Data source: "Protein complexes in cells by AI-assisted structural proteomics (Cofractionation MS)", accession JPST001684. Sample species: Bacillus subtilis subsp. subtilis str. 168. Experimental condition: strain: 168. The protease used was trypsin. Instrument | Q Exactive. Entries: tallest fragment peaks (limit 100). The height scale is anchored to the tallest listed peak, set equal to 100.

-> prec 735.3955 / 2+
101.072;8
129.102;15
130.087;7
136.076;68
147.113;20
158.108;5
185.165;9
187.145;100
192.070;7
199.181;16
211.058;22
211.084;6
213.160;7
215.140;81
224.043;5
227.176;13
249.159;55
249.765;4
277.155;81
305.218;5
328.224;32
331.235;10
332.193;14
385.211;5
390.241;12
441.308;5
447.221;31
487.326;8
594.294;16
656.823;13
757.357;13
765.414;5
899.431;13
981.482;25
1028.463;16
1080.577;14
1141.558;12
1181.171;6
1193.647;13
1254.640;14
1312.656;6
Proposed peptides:
  YLLVTDYDGVLAK	99%
Theoretical neutral mass: 1468.7813 Da; Share of listed intensity explained: 37%; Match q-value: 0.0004; Protein match: DNA methyltransferase A (dnmA, O31504); Species: Bacillus subtilis; Order not fixed by the main ion series: Y1-L2, V4-D6, Y7-D8, G9-V10, L11-A12
Ions assigned:
y(1): 147.113
y(3): 331.235
y(5): 487.326
y(7): 765.414
y(11): 1193.647
b(2): 277.155
b(3): 390.241
y(1)-18: 129.102
y(1)-17: 130.087
a(2): 249.159
internal DGVL: 385.211
imm Y: 136.076